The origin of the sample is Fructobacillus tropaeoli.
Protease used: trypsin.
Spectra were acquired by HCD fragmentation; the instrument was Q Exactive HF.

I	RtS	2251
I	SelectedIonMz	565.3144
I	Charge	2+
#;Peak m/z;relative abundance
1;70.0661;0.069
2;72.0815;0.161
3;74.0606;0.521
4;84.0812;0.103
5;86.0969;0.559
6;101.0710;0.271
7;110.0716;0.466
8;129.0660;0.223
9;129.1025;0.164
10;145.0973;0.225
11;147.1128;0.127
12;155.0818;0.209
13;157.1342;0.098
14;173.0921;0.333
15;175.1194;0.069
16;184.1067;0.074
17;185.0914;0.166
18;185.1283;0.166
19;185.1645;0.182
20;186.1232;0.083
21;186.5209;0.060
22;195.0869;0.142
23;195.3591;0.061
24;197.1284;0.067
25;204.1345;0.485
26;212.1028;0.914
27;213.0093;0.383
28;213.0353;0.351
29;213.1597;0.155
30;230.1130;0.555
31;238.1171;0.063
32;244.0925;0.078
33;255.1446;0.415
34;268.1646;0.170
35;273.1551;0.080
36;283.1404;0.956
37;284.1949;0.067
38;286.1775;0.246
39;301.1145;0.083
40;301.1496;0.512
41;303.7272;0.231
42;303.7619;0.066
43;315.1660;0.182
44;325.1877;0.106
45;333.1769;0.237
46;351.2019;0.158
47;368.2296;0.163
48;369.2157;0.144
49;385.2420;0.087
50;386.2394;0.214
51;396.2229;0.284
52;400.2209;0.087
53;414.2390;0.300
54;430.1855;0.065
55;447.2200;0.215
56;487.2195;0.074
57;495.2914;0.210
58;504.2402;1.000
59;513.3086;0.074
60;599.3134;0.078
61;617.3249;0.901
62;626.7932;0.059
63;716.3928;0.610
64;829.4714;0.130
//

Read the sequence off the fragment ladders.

The precursor is at m/z 565.3144, its charge is 2+, and its neutral mass is 1128.614 Da.

For the y series, read from the C-terminus and start from water plus a proton (19.018):
y1 147.1128: +128.0950 = K
y2 204.1345: +57.0217 = G
y3 333.1769: +129.0424 = E
y4 447.2200: +114.0431 = N
y5 504.2402: +57.0202 = G
y6 617.3249: +113.0847 = L/I
y7 716.3928: +99.0679 = V
y8 829.4714: +113.0786 = L/I
Going from the last y ion to the whole peptide (MH+): 300.15 = a stretch of undetermined residues

b series, read from the N-terminus, starting from a proton (1.007):
b(n) 129.0660: +128.0587 = possibly Q, or A + G (order not shown)
b(n) 230.1130: +101.0470 = T
b(n) 301.1496: +71.0366 = A
b(n) 414.2390: +113.0894 = L/I
b(n) 513.3086: +99.0696 = V

So far the sequence reads <gap 128.0587>TALVLGNEGK, with masses in place of the unread parts. I and L are not distinguished.

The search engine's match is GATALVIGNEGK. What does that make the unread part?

The gap of 128.0587 is GA, calculated 128.059.
Its calculated mass is 1128.614 Da, and the precursor gives 1128.614.

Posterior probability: 0.99
Peak labels: 72.0815 [Imm-V]; 74.0606 [Imm-T]; 84.0812 [Imm-K-NH3]; 86.0969 [Imm-L/I]; 101.0710 [a2]; 129.0660 [b2]; 129.1025 [y1-H2O]; 145.0973 [AT-CO internal]; 147.1128 [y1]; 155.0818 [AT-H2O internal]; 157.1342 [AL-CO internal]; 173.0921 [AT internal]; 185.1283 [AL internal]; 185.1645 [LV-CO internal]; 186.1232 [y2-H2O]; 204.1345 [y2]; 212.1028 [b3-H2O]; 213.1597 [LV internal]; 230.1130 [b3]; 244.0925 [NE internal]; 268.1646 [TAL-H2O internal]; 273.1551 [a4]; 283.1404 [b4-H2O]; 284.1949 [ALV internal]; 286.1775 [TAL internal]; 301.1145 [GNE internal]; 301.1496 [b4]; 315.1660 [y3-H2O]; 333.1769 [y3]; 385.2420 [TALV internal]; 386.2394 [a5]; 396.2229 [b5-H2O]; 414.2390 [b5]; 447.2200 [y4]; 487.2195 [y5-NH3]; 495.2914 [b6-H2O]; 504.2402 [y5]; 513.3086 [b6]; 599.3134 [y6-H2O]; 617.3249 [y6]; 716.3928 [y7]; 829.4714 [y8]